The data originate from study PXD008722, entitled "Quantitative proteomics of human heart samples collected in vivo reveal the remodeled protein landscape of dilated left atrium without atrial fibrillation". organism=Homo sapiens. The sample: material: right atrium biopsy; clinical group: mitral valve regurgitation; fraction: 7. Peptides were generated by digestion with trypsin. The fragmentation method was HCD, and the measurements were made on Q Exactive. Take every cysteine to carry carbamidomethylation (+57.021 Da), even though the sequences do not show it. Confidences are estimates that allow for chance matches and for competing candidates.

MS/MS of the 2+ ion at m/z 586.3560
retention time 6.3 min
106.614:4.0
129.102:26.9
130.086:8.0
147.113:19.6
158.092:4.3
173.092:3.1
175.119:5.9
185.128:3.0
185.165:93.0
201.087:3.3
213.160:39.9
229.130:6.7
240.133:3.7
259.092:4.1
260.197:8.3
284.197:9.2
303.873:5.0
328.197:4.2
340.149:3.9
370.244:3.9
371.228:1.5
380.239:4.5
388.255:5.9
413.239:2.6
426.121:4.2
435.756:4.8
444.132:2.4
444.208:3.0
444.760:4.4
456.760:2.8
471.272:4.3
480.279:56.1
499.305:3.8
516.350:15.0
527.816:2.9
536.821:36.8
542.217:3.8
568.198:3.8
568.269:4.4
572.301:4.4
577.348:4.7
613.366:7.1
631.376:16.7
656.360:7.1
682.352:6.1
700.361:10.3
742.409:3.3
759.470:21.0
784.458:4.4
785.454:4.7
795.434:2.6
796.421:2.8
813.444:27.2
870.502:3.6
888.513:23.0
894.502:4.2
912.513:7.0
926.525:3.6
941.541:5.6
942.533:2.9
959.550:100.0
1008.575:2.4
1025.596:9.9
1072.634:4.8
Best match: VIAEKDKQIK (confidence 99%)
Calculated monoisotopic mass: 1170.6972 Da
Error: +0.2 ppm
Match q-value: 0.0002
Source protein: Kinectin (KTN1, Q86UP2)
Neutral mass: 1170.697 Da
Identified fragments: 129.102 = y1-H2O, 130.086 = y1-NH3, 147.113 = y1, 173.092 = int. AE-CO, 185.128 = int. IA, 185.165 = a2, 201.087 = int. AE, 213.160 = b2, 260.197 = y2, 284.197 = b3, 370.244 = y3-H2O, 371.228 = y3-NH3, 380.239 = y6^2, 388.255 = y3, 413.239 = b4, 435.756 = y7-H2O^2, 444.208 = int. AEKD, 444.760 = y7^2, 456.760 = b8^2, 471.272 = y8-H2O^2, 480.279 = y8^2, 516.350 = y4, 527.816 = y9-H2O^2, 536.821 = y9^2, 577.348 = precursor-H2O^2, 613.366 = y5-H2O, 631.376 = y5, 656.360 = b6, 759.470 = y6, 784.458 = b7, 870.502 = y7-H2O, 888.513 = y7, 894.502 = b8-H2O, 912.513 = b8, 941.541 = y8-H2O, 959.550 = y8, 1008.575 = b9-NH3, 1025.596 = b9, 1072.634 = y9